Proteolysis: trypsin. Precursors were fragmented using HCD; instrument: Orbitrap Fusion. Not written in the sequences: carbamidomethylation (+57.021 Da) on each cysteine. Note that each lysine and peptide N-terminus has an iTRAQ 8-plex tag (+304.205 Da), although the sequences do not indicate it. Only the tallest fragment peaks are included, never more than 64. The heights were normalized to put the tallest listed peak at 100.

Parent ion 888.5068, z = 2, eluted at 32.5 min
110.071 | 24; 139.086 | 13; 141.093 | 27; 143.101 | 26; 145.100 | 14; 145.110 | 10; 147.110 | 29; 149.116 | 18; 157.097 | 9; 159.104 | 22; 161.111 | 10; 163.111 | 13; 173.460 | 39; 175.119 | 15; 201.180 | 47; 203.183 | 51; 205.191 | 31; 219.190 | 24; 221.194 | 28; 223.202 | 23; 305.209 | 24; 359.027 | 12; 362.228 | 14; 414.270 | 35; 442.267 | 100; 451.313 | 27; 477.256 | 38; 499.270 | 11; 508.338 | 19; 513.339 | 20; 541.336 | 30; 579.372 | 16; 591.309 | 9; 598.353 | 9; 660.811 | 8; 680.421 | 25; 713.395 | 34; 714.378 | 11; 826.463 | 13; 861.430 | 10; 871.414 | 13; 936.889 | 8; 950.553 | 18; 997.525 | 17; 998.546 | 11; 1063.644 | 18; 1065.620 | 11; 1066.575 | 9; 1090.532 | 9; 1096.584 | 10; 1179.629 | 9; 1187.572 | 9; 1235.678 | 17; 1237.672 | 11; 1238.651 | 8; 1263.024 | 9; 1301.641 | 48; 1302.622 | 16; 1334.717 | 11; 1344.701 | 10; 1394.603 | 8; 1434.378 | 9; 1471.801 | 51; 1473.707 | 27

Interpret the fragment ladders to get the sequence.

The precursor sits at m/z 888.5068 with charge 2+, so the neutral mass is 1774.999 Da.

Series: y; read from: C-terminus; start: water plus a proton (19.018):
y1 451.313: +432.295 = K(+304.21)
y2 508.338: +57.025 = G
y3 579.372: +71.034 = A
y4 680.421: +101.049 = T
y ion 950.553: +270.132 = perhaps N + R (order unknown)
y ion 1063.644: +113.091 = L/I
y ion 1235.678: +172.034 = perhaps D + G (order unknown)
Delta (MH+ - last y): 540.33 = perhaps H + V, after taking off the terminal +304.21 (order unknown)

b series | from N-terminus | start H+ (1.007):
b1 442.267: +441.260 = H with the terminal +304.21
b2 541.336: +99.069 = V
b3 598.353: +57.017 = G
b4 713.395: +115.042 = D
b5 826.463: +113.068 = L/I
b7 997.525: +171.062 = perhaps G + N (order unknown)
b8 1096.584: +99.059 = V

Putting the steps together: HVGDL(171.062 Da)VTAGK. This is not a full sequence. Any L could be I.

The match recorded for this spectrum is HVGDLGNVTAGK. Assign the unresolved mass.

The gap of 171.062 is GN, calculated 171.064.
The peptide's calculated mass is 1775.015 Da.

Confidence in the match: very high
Ions assigned:
  451.313 y1
  508.338 y2
  579.372 y3
  680.421 y4
  950.553 y7
  1063.644 y8
  1235.678 y10
  442.267 b1
  541.336 b2
  598.353 b3
  713.395 b4
  826.463 b5
  997.525 b7
  499.270 b7 2+
  1096.584 b8
  1179.629 b9-H2O
  414.270 a1
  513.339 a2
  110.071 imm H
  305.209 intact tag